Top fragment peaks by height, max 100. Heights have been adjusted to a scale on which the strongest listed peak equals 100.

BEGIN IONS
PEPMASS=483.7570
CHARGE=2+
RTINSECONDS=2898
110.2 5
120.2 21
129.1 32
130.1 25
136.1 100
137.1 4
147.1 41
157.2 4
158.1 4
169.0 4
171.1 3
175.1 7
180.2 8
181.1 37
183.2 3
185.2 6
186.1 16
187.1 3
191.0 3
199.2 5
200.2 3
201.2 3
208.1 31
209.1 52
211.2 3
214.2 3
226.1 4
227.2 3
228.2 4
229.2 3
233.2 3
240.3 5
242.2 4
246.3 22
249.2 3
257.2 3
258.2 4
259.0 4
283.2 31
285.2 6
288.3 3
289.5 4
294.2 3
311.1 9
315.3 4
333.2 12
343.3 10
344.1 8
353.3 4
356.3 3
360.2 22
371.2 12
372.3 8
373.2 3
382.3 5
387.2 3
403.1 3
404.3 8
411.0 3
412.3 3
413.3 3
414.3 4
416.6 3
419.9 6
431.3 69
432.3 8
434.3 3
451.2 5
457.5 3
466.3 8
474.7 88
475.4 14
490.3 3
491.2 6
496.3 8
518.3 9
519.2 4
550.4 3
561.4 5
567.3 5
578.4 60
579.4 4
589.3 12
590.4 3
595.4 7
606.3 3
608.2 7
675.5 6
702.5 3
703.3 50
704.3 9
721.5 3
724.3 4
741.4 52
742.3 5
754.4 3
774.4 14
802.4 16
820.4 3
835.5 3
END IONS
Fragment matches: F immonium (120.2); y_1-H2O (129.1); Y immonium (136.1); y_1 (147.1); b_2-H2O (208.1); b_2-NH3 (209.1); b_2 (226.1); y_2-H2O (228.2); y_2 (246.3); y_3-NH3 (343.3); y_3 (360.2); b_3-H2O (371.2); y_4-NH3 (414.3); y_4 (431.3); y_4 13C (432.3); precursor-H2O 2+ (474.7); b_4-H2O (518.3); y_5-NH3 (561.4); y_5 (578.4); y_5 13C (579.4); b_5-H2O (589.3); b_5-H2O 13C (590.4); b_6-H2O (703.3); y_6 (741.4); y_6 13C (742.3); b_7-H2O (802.4); b_7 (820.4)
Putative peptide: QPYFANVK
How sure: 99%
Next best: none
Monoisotopic mass: 965.4971 Da
Share of listed intensity explained: 63%
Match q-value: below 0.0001
Residues whose order the peaks leave open: Q1-P2

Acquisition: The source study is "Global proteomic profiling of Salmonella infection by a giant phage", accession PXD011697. The sample under study is from Salmonella phage SPN3US. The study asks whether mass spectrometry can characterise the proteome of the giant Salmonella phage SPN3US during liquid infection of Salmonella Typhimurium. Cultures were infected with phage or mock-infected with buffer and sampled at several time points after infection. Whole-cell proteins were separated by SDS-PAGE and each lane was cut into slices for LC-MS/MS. Recorded for this sample: material: cells; medium: M9CA medium with glucose. The protease used was trypsin. Instrument for these spectra: Orbitrap Fusion Lumos. Expect fragment mass errors of up to 0.5 m/z.